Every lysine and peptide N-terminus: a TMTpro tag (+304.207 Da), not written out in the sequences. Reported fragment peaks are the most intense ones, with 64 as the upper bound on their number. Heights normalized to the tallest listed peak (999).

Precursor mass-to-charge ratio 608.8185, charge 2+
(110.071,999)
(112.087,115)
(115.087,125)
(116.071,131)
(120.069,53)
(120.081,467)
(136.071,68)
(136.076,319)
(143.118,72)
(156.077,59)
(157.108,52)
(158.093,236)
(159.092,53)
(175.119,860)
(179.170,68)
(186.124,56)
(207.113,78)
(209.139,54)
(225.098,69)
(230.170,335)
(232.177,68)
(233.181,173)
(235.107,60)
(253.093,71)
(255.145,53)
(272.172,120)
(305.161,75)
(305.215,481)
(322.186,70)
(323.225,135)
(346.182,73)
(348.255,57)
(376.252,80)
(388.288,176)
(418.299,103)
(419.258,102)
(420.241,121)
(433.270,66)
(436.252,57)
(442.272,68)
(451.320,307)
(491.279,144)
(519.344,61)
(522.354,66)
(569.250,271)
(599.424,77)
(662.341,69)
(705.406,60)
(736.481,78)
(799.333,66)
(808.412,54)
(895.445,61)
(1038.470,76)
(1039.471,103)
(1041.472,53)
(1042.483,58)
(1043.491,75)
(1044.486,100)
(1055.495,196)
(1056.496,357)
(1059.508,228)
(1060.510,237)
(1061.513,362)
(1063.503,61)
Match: LTEGCSFR
Confidence: 99%
Modifications: only the fixed ones
Molecular formula: C46[13C]7H86N12[15N]2O16S
Intensity explained: 31%
Bond coverage: 7 of 7
Measured neutral mass: 1215.622 Da
Fragment annotation:
(110.071,999) (?)
(112.087,115) (immonium R-NH3)
(115.087,125) (?)
(116.071,131) (?)
(120.069,53) (?)
(120.081,467) (immonium F)
(136.071,68) (?)
(136.076,319) (?)
(143.118,72) (?)
(156.077,59) (?)
(157.108,52) (y1-H2O)
(158.093,236) (y1-NH3)
(159.092,53) (?)
(175.119,860) (y1)
(179.170,68) (?)
(186.124,56) (?)
(207.113,78) (?)
(209.139,54) (?)
(225.098,69) (?)
(230.170,335) (?)
(232.177,68) (?)
(233.181,173) (?)
(235.107,60) (?)
(253.093,71) (?)
(255.145,53) (?)
(272.172,120) (?)
(305.161,75) (y2-NH3)
(305.215,481) (tag ion)
(322.186,70) (y2)
(323.225,135) (?)
(346.182,73) (?)
(348.255,57) (?)
(376.252,80) (?)
(388.288,176) (?)
(418.299,103) (b1)
(419.258,102) (?)
(420.241,121) (?)
(433.270,66) (?)
(436.252,57) (?)
(442.272,68) (?)
(451.320,307) (?)
(491.279,144) (?)
(519.344,61) (b2)
(522.354,66) (?)
(569.250,271) (y5)
(599.424,77) (?)
(662.341,69) (?)
(705.406,60) (b4)
(736.481,78) (?)
(799.333,66) (y7)
(808.412,54) (b5)
(895.445,61) (b6)
(1038.470,76) (?)
(1039.471,103) (?)
(1041.472,53) (?)
(1042.483,58) (?)
(1043.491,75) (?)
(1044.486,100) (?)
(1055.495,196) (?)
(1056.496,357) (?)
(1059.508,228) (?)
(1060.510,237) (?)
(1061.513,362) (?)
(1063.503,61) (?)

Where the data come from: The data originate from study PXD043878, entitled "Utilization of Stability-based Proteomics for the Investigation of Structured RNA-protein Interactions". The material is from Homo sapiens. The sample: strain: LNCaP; material: nuclear lysate. Peptides were generated by digestion with trypsin. Spectra from Orbitrap Exploris 480, fragmentation method HCD.